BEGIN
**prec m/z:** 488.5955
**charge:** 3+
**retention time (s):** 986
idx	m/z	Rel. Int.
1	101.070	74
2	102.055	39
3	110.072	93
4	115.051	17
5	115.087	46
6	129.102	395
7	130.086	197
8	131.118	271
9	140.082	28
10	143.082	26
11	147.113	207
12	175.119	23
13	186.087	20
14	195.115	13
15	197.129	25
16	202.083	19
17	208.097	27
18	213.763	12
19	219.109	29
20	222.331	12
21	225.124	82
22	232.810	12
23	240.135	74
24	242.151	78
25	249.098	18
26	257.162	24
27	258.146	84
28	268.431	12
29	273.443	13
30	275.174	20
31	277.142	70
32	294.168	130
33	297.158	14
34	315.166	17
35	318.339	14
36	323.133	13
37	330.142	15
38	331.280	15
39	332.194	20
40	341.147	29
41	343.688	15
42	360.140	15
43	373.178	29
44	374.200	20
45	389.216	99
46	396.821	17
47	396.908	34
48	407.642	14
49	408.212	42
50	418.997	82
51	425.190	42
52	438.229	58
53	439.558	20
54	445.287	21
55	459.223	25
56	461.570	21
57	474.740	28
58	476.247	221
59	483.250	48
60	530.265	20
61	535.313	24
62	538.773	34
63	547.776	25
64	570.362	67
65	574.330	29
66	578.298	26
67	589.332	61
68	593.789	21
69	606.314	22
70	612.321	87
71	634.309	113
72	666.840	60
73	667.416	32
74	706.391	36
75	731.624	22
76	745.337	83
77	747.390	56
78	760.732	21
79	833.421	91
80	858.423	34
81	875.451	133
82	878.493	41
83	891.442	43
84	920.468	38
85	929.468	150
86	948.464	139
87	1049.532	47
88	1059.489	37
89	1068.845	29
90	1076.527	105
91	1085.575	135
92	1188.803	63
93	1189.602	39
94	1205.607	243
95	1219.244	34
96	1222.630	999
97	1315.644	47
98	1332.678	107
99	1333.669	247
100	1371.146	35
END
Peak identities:
y1: 147.113
y2: 275.174
y3: 332.194
y4: 389.216
y4²⁺: 195.115
y5: 476.247
y6: 589.332
y9: 929.468
y10: 1085.575
y11: 1222.630
y11³⁺: 408.212
b2: 242.151
b4: 535.313
b7: 875.451
b7²⁺: 438.229
b11: 1189.602
y1-H2O: 129.102
y1-NH3: 130.086
y2-H2O: 257.162
y2-NH3: 258.146
y3-NH3: 315.166
y5-NH3: 459.223
y11-NH3: 1205.607
y12-H2O: 1332.678
y12-NH3: 1333.669
y12-H2O²⁺: 666.840
b2-NH3: 225.124
b7-NH3: 858.423
int GG: 115.051
int GQ: 186.087
int SGG: 202.083
int HR: 294.168
int PNE-H2O: 323.133
int SGGQ: 330.142
int PNE: 341.147
Imm-Q: 101.070
Imm-E: 102.055
Imm-H: 110.072
What it could be:
1. LQHRPNELSGGQK [confident, 99%]
Mods: none | Theoretical neutral mass: 1462.7641 Da | Mass error: +0.4 ppm | Share of listed intensity explained: 62% | Bonds covered: 9 of 12

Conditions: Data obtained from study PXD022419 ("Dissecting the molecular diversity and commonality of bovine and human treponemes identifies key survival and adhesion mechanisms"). Conditions of this sample: organism: Treponema phagedenis; material: cell pellet. Enzyme used for proteolysis: trypsin. Which instrument? Q Exactive.